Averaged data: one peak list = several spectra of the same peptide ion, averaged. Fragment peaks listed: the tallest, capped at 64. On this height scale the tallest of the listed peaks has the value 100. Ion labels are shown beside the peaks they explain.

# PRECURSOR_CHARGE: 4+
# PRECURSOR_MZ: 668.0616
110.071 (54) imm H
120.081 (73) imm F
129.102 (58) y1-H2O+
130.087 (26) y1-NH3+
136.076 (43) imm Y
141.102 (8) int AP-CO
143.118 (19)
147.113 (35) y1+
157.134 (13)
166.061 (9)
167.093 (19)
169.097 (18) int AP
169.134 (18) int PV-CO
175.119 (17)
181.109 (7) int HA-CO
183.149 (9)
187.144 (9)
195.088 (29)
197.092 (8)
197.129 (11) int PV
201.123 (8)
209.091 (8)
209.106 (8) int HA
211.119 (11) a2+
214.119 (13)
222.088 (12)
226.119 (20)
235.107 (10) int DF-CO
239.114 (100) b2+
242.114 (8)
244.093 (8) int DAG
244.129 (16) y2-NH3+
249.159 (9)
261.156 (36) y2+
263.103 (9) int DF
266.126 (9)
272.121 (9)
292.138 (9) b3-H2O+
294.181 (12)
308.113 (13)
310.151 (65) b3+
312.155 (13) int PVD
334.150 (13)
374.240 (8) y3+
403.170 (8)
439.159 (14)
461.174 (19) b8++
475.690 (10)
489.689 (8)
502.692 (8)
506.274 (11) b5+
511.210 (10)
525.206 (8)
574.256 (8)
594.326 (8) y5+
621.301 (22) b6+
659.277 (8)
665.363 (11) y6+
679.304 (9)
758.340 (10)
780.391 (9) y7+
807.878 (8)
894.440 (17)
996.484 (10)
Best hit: THAPVDFDTAVASTITSHDAGYINK with a potassium ion in place of a proton (+37.956 Da); the site is not settled
Confidence: high, 90%
Species: Escherichia coli

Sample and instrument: The biological material was derived from Escherichia coli. For these spectra the fragmentation method was HCD.